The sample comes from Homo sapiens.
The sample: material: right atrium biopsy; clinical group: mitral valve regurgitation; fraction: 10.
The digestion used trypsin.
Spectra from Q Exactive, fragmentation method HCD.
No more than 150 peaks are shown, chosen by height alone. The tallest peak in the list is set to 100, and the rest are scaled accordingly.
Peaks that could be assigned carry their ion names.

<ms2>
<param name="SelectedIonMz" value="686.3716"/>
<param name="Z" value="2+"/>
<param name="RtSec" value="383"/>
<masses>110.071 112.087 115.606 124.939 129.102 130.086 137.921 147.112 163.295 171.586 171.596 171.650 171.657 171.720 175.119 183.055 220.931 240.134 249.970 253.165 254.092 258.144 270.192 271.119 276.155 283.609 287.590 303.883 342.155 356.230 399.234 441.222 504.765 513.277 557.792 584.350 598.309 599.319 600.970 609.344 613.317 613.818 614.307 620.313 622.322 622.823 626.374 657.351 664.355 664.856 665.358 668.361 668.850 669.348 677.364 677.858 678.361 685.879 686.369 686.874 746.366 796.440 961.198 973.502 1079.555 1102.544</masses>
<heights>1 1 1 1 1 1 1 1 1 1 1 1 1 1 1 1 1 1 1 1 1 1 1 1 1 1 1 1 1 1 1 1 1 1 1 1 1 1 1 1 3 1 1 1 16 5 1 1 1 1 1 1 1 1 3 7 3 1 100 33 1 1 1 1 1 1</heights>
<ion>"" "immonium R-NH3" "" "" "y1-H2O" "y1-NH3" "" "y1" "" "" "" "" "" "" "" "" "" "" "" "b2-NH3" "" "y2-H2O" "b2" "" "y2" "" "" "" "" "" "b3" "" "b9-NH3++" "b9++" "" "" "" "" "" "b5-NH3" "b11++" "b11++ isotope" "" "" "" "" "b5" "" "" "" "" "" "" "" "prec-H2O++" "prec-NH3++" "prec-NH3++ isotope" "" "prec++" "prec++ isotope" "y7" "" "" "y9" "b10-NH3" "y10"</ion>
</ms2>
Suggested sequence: LREARPSNTAEK (99%)
Elemental formula: C56H98N20O20; Calculated monoisotopic mass: 1370.7266 Da; Precursor mass error: +1.5 ppm; Cleavages seen: 6 of 11; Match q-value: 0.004